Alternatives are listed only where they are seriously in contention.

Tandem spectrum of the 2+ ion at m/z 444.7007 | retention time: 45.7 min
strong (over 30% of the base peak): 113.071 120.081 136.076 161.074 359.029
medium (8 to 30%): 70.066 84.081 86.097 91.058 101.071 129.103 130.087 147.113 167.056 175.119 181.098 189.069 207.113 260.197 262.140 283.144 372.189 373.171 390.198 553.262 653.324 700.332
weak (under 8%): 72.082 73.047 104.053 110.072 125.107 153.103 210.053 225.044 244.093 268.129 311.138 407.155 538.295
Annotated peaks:
147.113: y1
262.140: y2
390.198: y3
553.262: y4
700.332: y5
189.069: b2
129.103: y1-H2O
130.087: y1-NH3
372.189: y3-H2O
373.171: y3-NH3
268.129: y4-H2O++
161.074: a2
244.093: internal QD
283.144: internal FY-CO
311.138: internal FY
407.155: internal YQD
84.081: imm. K-NH3
101.071: imm. Q
104.053: imm. M
120.081: imm. F
136.076: imm. Y
Ranked matches: {"GMFYQDK": 0.99}
Mods: none
Formula: C40H57N9O12S
Species: Caenorhabditis elegans
Precursor neutral mass: 887.387 Da
Residues the ladder does not order: G1-M2

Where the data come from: Species in the dataset: Caenorhabditis elegans and Homo sapiens. Protein digestion was performed with trypsin. Fragmentation was carried out by HCD, with Q Exactive HF as the instrument.